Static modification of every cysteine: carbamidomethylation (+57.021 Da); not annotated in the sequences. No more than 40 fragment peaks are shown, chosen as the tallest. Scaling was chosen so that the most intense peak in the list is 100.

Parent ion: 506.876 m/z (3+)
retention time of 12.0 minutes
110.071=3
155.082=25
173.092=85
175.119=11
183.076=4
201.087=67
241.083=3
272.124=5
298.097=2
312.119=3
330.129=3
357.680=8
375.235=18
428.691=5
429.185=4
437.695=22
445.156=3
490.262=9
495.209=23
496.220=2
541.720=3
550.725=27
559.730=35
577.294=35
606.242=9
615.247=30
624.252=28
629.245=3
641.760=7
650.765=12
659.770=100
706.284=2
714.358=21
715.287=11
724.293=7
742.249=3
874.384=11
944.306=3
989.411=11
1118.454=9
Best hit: AEAEEDCHSDTVR
Reliability: 99%
PTMs: only the fixed ones
Theoretical neutral mass: 1517.6053 Da
Observed mass: 1517.606 Da
Order not fixed by the main ion series: T11-V12
Marked peaks:
110.071=3 <immonium H>
155.082=25 <?>
173.092=85 <a2>
175.119=11 <y1>
183.076=4 <b2-H2O>
201.087=67 <b2>
241.083=3 <?>
272.124=5 <b3>
298.097=2 <internal-CH>
312.119=3 <internal-EAE-H2O>
330.129=3 <internal-EAE>
357.680=8 <y6++>
375.235=18 <y3>
428.691=5 <y7-H2O++>
429.185=4 <y7-NH3++>
437.695=22 <y7++>
445.156=3 <internal-AEED>
490.262=9 <y4>
495.209=23 <y8++>
496.220=2 <?>
541.720=3 <?>
550.725=27 <y9-H2O++>
559.730=35 <y9++>
577.294=35 <y5>
606.242=9 <?>
615.247=30 <y10-H2O++>
624.252=28 <y10++>
629.245=3 <?>
641.760=7 <?>
650.765=12 <y11-H2O++>
659.770=100 <y11++>
706.284=2 <?>
714.358=21 <y6>
715.287=11 <y12-H2O++>
724.293=7 <y12++>
742.249=3 <?>
874.384=11 <y7>
944.306=3 <?>
989.411=11 <y8>
1118.454=9 <y9>

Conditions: Fragmented by HCD. Sample: chemically synthesised peptides.